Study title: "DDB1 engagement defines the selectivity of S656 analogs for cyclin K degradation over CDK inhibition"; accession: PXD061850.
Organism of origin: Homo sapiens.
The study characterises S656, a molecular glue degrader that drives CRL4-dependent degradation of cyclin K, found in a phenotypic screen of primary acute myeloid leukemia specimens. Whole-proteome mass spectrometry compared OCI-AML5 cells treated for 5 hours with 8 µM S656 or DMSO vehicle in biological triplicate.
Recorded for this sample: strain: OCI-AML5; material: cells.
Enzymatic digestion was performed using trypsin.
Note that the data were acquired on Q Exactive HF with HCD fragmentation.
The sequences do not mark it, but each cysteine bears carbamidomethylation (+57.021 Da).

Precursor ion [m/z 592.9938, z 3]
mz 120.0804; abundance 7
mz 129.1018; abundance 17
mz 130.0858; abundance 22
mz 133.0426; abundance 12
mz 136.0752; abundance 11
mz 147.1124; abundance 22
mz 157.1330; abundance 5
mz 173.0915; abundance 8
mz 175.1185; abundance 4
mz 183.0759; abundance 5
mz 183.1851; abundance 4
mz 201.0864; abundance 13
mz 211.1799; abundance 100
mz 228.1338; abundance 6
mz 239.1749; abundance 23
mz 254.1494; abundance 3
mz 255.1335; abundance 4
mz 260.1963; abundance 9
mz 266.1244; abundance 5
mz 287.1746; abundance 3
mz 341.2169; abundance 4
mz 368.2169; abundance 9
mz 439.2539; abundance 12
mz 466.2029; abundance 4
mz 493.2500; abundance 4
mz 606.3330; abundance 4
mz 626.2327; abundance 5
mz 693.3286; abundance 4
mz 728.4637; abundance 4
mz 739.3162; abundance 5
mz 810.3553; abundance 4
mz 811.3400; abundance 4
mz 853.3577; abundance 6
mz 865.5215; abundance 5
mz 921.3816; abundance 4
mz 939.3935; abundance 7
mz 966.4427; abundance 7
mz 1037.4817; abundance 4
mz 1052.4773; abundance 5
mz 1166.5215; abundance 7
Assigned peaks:
y1 +K 147.11
y2 +I 260.20
y6 728.46
y7 +H 865.52
b2 +(+26.02)-LV 239.17
b3 +E 368.22
b4 +A 439.25
y1-H2O 129.10
y1-NH3 130.09
a2 211.18
internal-EA-CO 173.09
internal-EA-H2O 183.08
internal-EA 201.09
internal-IN 228.13
internal-HQ 266.12
internal-INL 341.22
internal-AEHQ 466.20
internal-HQIN 493.25
immonium C(cam) 133.04
Ranked matches:
- (+26.02)-LVEALCAEHQINLIK, probability 0.90
Mods: an acetaldehyde adduct on the N-terminus | Calculated mass: 1775.9604 Da | Intensity explained: 72% | From protein: Small ribosomal subunit protein eS12 (RPS12, P25398) | Protein's organism: Homo sapiens | Precursor neutral mass: 1775.960 Da